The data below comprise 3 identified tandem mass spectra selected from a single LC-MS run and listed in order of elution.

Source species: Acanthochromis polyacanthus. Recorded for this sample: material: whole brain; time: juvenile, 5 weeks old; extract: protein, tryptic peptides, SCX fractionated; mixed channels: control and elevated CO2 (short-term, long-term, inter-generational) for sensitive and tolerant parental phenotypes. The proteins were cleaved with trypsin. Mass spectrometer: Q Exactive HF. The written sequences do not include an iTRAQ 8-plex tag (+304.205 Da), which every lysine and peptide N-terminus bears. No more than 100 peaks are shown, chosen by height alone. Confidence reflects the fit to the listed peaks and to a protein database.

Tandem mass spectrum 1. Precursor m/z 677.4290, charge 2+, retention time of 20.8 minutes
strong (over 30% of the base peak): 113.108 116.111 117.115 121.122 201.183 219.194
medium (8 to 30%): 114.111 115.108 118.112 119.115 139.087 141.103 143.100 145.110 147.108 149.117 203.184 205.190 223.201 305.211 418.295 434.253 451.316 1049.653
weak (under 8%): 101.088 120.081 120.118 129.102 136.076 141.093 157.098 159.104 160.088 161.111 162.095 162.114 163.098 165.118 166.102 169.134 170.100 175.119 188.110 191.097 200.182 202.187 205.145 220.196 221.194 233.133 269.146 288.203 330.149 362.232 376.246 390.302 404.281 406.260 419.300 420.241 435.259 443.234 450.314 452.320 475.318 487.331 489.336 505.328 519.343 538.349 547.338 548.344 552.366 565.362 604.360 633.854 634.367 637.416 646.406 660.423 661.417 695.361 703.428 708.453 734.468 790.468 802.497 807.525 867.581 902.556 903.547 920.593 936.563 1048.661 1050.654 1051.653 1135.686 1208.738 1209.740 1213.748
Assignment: EIVSGLK (confidence 0.90)
Bond coverage: 5 of 6
Neutral mass: 1352.843 Da
Residues whose order the peaks leave open: S4-G5
Fragment ions: 451.316 [y1 +K]; 708.453 [y4 +SGL]; 807.525 [y5 +V]; 920.593 [y6 +I]; 434.253 [b1 +E]; 547.338 [b2 +I]; 646.406 [b3 +V]; 790.468 [b5 +SG]; 903.547 [b6 +L]; 406.260 [a1]; 519.343 [a2]; 305.211 [tag ion]; 113.108 [reporter]; 114.111 [reporter]; 115.108 [reporter]; 116.111 [reporter]; 117.115 [reporter]; 118.112 [reporter]; 119.115 [reporter]; 120.118 [reporter]; 121.122 [reporter]; 435.259 [b1 M+1]; 452.320 [y1 M+1]; 548.344 [b2 M+1]
Likely co-fragmented peptide: LEGVVTK, charge 2, m/z 677.43; its peaks: 552.366 [y2]; 604.360 [b3]; 703.428 [b4]; 802.497 [b5]; 936.563 [y6]

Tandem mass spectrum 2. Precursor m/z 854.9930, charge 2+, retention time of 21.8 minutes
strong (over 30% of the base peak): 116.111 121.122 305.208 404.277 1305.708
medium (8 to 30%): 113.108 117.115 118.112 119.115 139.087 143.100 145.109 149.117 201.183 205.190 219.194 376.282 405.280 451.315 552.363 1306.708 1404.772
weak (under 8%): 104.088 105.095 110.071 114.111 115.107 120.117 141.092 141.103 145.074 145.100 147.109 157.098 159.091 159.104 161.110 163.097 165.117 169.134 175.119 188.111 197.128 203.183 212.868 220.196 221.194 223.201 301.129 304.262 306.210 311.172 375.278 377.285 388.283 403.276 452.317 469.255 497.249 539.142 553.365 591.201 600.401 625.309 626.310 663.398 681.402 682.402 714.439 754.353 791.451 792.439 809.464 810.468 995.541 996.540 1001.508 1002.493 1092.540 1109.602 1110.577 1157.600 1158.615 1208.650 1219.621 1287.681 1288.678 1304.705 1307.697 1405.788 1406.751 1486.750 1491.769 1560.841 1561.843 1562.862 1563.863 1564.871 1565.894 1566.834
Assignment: VPVNWQETK (confidence 0.99)
Bond coverage: 8 of 8
Neutral mass: 1707.971 Da
Residues whose order the peaks leave open: none
Fragment ions: 451.315 [y1 +K]; 552.363 [y2 +T]; 681.402 [y3 +E]; 809.464 [y4 +Q]; 995.541 [y5 +W]; 1109.602 [y6 +N]; 1208.650 [y7 +V]; 1305.708 [y8 +P]; 404.277 [b1 +V]; 600.401 [b3 +PV]; 714.439 [b4 +N]; 1157.600 [b7 +WQE]; 663.398 [y3-H2O]; 791.451 [y4-H2O]; 792.439 [y4-NH3]; 1092.540 [y6-NH3]; 1287.681 [y8-H2O]; 376.282 [a1]; 169.134 [PV-CO internal]; 197.128 [PV internal]; 301.129 [NW internal]; 311.172 [PVN internal]; 497.249 [PVNW internal]; 625.309 [PVNWQ internal]; 754.353 [PVNWQE internal]; 159.091 [imm W]; 305.208 [tag ion]; 113.108 [reporter]; 114.111 [reporter]; 115.107 [reporter]; 116.111 [reporter]; 117.115 [reporter]; 118.112 [reporter]; 119.115 [reporter]; 120.117 [reporter]; 121.122 [reporter]; 306.210 [tag ion M+1]; 377.285 [a1 M+1]; 405.280 [b1 M+1]; 452.317 [y1 M+1]; 553.365 [y2 M+1]; 682.402 [y3 M+1]; 810.468 [y4 M+1]; 996.540 [y5 M+1]; 1288.678 [y8-H2O M+1]; 1306.708 [y8 M+1]

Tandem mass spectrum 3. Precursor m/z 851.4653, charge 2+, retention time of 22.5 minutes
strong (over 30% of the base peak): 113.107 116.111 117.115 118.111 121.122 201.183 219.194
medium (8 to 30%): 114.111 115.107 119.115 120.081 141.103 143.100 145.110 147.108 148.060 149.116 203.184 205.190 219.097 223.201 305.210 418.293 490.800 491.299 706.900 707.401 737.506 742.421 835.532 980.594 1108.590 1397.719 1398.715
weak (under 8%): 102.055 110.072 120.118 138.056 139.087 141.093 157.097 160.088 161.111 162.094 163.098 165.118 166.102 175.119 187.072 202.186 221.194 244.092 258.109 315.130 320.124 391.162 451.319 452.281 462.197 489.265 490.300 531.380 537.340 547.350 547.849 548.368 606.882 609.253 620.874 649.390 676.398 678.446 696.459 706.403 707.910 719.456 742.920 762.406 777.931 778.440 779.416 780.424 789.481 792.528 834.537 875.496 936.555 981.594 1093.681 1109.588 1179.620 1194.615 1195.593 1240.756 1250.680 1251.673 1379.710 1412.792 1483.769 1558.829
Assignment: KQDIFGDAAE (confidence 0.99)
Bond coverage: 8 of 9
Neutral mass: 1700.916 Da
Residues whose order the peaks leave open: Q2-D3
Fragment ions: 148.060 [y1 +E]; 219.097 [y2 +A]; 609.253 [y6]; 737.506 [b1 +K]; 980.594 [b3 +QD]; 1093.681 [b4 +I]; 1240.756 [b5 +F]; 620.874 [b5 2+]; 649.390 [b6 2+ +G]; 1412.792 [b7 +D]; 706.900 [b7 2+]; 742.421 [b8 2+ +A]; 777.931 [b9 2+ +A]; 102.055 [imm E]; 305.210 [tag ion]; 113.107 [reporter]; 114.111 [reporter]; 115.107 [reporter]; 116.111 [reporter]; 117.115 [reporter]; 118.111 [reporter]; 119.115 [reporter]; 120.118 [reporter]; 121.122 [reporter]; 707.401 [b7 2+ M+1]; 742.920 [b8 2+ M+1]; 981.594 [b3 M+1]